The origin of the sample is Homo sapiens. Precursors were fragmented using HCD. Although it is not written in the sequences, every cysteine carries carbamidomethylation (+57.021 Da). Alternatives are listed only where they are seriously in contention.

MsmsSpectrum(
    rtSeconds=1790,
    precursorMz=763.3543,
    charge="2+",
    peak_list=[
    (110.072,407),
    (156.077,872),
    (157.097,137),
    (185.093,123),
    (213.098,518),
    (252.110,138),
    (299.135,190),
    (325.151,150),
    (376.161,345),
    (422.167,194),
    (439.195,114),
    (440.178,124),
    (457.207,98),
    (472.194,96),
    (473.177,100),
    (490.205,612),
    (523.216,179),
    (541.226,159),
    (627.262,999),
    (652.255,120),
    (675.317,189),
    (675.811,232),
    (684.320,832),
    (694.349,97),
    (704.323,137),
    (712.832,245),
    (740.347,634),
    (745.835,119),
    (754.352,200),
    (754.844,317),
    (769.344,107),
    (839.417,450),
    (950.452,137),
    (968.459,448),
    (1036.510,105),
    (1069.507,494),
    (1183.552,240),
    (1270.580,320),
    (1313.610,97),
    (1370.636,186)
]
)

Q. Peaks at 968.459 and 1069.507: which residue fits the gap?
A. Subtraction gives 101.048, which matches the residue mass of threonine (T) (101.048).

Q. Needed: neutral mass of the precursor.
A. The m/z less the proton mass (1.00728), all multiplied by 2, is 1524.694 Da.

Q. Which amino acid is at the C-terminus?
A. H = histidine.

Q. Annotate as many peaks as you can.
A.
156.077	y1+
213.098	y2+
376.161	y3+
490.205	y4+
627.262	y5+
740.347	y6+
839.417	y7+
968.459	y8+
1069.507	y9+
1183.552	y10+
1270.580	y11+
684.320	y12++
712.832	y13++
457.207	b5+
1036.510	b10+
1313.610	b12+
1370.636	b13+
472.194	y4-H2O+
473.177	y4-NH3+
950.452	y8-H2O+
675.317	y12-H2O++
675.811	y12-NH3++
704.323	y13-NH3++
325.151	b4-H2O+
439.195	b5-H2O+
440.178	b5-NH3+
541.226	b6-NH3+
769.344	b8-NH3+
754.352	prec-H2O++
754.844	prec-NH3++
157.097	internal PS-CO
185.093	internal PS
252.110	internal HN
299.135	internal PSN
110.072	H immonium

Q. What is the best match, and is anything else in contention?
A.
* TGPSNTEVIHNYGH (confidence 99%)

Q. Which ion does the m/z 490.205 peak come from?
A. The signal at m/z 490.205 is annotated y4+: the last 4 residues (NYGH), charge 1+.

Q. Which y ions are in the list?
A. y1, y2, y3, y4, y5, y6, y7, y8, y9, y10, y11, y12 and y13.

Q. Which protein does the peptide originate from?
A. D-amino-acid oxidase (DAO, P14920), residues 298 to 311.

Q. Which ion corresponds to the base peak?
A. Peak m/z 627.262 -> y5+: the last 5 residues (HNYGH), charge 1+.